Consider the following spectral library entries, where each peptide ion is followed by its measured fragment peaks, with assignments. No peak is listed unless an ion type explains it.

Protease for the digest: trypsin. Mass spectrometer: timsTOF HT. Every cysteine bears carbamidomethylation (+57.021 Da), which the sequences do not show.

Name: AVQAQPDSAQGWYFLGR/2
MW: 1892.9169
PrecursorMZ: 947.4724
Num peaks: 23
299.171 5 b3
328.164 5 internal QAQ
370.209 11 b4
480.254 2 b5-H2O
492.293 6 y4
498.269 34 b5
655.360 2 y5
698.839 5 y12++
762.874 4 y13++
797.388 4 b8
898.452 2 y7
899.449 2 y7 isotope
911.946 4 y16++
938.950 3 precursor-NH3++
996.474 3 b10
1026.512 3 y8
1396.667 17 y12
1402.659 1 b13
1524.721 8 y13
1595.776 6 y14
1705.818 5 y15-H2O
1723.825 12 y15
1893.929 100 precursor
Probability correct: 99%

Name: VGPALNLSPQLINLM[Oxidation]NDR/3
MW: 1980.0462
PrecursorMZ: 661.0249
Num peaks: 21
389.681 9 y6++
404.185 12 y3
410.278 6 a5
438.272 14 b5
535.291 8 b6-NH3
551.224 41 y4
648.377 13 b7-NH3
664.316 25 y5
665.400 21 b7
714.359 31 y6-CH4SO
734.422 25 b8-H2O
735.402 9 b8-NH3
752.424 19 b8
761.321 8 y6-NH3
778.349 100 y6
891.437 40 y7
912.989 6 y16++
977.539 37 b10
1004.524 10 y8
1090.627 41 b11
1229.635 55 y10
Probability correct: 99%